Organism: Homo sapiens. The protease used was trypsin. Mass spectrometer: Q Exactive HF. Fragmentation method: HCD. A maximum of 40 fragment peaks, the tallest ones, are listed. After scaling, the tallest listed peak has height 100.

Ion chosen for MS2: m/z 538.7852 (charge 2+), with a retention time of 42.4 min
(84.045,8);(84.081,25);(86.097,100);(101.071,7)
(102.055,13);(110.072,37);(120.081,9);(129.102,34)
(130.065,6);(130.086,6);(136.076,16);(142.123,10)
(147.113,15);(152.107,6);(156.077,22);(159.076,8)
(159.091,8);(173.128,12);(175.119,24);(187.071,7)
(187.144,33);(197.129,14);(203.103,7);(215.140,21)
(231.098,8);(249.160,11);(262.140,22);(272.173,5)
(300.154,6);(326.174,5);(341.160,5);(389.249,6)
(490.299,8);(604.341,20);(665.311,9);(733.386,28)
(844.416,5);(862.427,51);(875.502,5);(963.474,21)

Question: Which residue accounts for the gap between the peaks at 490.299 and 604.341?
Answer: Taking the difference yields 114.042, in agreement with asparagine (N), residue mass 114.043.

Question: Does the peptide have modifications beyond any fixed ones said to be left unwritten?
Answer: No.

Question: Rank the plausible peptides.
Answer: LTEENTTLR (very strong)

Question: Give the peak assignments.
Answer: imm E-H2O at 84.045, imm L/I at 86.097, imm E at 102.055, y_1 at 175.119, a_2 at 187.144, b_2-H2O at 197.129, int TT at 203.103, b_2 at 215.140, int TE at 231.098, b_3-H2O at 326.174, y_3 at 389.249, y_4 at 490.299, y_5 at 604.341, y_6 at 733.386, y_7-H2O at 844.416, y_7 at 862.427, y_8 at 963.474

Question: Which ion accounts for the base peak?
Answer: The annotation at m/z 86.097 is imm L/I, which stands for the immonium ion of leucine or isoleucine.

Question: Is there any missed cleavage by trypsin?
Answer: No, none.

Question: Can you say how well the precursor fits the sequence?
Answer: +4.5 ppm, based on a calculated m/z of 538.7828.